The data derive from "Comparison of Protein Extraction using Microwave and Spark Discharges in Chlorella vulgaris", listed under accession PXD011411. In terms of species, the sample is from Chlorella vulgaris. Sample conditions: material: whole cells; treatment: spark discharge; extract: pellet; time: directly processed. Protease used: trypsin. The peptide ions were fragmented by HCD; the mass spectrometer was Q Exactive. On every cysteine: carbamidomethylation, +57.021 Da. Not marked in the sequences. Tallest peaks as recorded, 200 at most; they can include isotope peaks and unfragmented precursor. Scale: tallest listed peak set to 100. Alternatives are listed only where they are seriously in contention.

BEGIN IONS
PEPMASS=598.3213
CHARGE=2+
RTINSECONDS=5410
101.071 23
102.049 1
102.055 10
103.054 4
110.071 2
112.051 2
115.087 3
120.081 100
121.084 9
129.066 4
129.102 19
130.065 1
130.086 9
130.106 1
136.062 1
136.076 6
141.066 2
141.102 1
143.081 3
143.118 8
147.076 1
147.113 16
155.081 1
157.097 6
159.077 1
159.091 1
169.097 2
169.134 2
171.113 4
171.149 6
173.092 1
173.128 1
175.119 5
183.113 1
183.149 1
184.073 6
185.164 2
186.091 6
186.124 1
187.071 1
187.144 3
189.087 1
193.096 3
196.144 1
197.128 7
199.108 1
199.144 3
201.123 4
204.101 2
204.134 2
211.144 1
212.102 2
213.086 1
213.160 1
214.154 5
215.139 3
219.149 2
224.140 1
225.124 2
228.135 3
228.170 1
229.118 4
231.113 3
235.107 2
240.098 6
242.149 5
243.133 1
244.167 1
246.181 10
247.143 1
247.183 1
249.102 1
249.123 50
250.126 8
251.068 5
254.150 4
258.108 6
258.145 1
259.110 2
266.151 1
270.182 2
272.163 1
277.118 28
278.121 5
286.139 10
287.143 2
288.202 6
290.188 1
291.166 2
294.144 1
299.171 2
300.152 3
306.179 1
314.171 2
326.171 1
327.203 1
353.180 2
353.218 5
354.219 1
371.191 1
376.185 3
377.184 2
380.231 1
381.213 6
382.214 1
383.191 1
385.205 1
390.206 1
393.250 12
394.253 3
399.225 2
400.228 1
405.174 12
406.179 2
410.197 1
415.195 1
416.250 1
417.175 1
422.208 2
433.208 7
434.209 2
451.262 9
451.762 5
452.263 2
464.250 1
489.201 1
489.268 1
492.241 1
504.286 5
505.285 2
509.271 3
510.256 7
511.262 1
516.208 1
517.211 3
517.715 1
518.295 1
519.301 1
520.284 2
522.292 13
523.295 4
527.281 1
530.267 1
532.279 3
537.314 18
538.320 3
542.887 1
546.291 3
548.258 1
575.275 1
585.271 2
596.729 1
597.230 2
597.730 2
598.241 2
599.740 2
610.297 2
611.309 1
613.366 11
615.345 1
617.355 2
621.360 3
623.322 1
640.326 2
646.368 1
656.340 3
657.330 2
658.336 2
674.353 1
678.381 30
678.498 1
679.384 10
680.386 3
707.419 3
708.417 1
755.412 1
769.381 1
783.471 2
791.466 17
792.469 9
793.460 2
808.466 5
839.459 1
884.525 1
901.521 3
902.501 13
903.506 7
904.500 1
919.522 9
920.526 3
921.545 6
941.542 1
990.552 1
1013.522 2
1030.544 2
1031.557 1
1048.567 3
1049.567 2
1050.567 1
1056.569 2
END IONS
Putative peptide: FEQLGVEFVK (prob. 99%)
Mods: none; Theoretical neutral mass: 1194.6285 Da; Precursor error: -0.4 ppm; Bonds covered: 9 of 9; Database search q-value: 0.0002; From protein: Lactoylglutathione lyase (D9Q98_007354, A0A9D4YVI4); Position in protein: 136-145; Organism: Chlorella vulgaris; Precursor neutral mass: 1194.628 Da; Order not shown by the fragments: none
Fragment assignments:
ion	m/z
y1	147.11
y2	246.18
y3	393.25
y4	522.29
y5	621.36
y6	678.38
y7	791.47
y8	919.52
y9	1048.57
b2	277.12
b3	405.17
b6	674.35
y1-H2O	129.10
y1-NH3	130.09
y2-H2O	228.17
y4-H2O	504.29
y8-H2O	901.52
y8-NH3	902.50
y8-H2O^2	451.26
b6-H2O	656.34
b6-NH3	657.33
a2	249.12
a3	377.18
internal-LG-CO	143.12
internal-GV	157.10
internal-LG	171.11
internal-VE-CO	201.12
internal-QL-CO	214.15
internal-FV-CO	219.15
internal-VE	229.12
internal-EQ-H2O	240.10
internal-QL	242.15
internal-FV	247.14
internal-EQ	258.11
internal-LGV	270.18
internal-GVE	286.14
internal-QLG	299.17
internal-EQL-H2O	353.18
internal-EQL	371.19
internal-VEF	376.19
internal-LGVE	399.23
internal-GVEF	433.21
imm(Q)	101.07
imm(E)	102.06
imm(F)	120.08
imm(F) M+1	121.08
y1-H2O M+1	130.11
y2 M+1	247.18
a2 M+1	250.13
internal-EQ M+1	259.11
b2 M+1	278.12
internal-GVE M+1	287.14
y3 M+1	394.25
internal-LGVE M+1	400.23
b3 M+1	406.18
internal-GVEF M+1	434.21
y8-H2O^2 M+1	451.76
y8-H2O^2 M+2	452.26
y4-H2O M+1	505.29
y4 M+1	523.30
b6-NH3 M+1	658.34
y6 M+1	679.38
y6 M+2	680.39
y7 M+1	792.47
y8-NH3 M+1	903.51
y8 M+1	920.53
y9 M+1	1049.57
y9 M+2	1050.57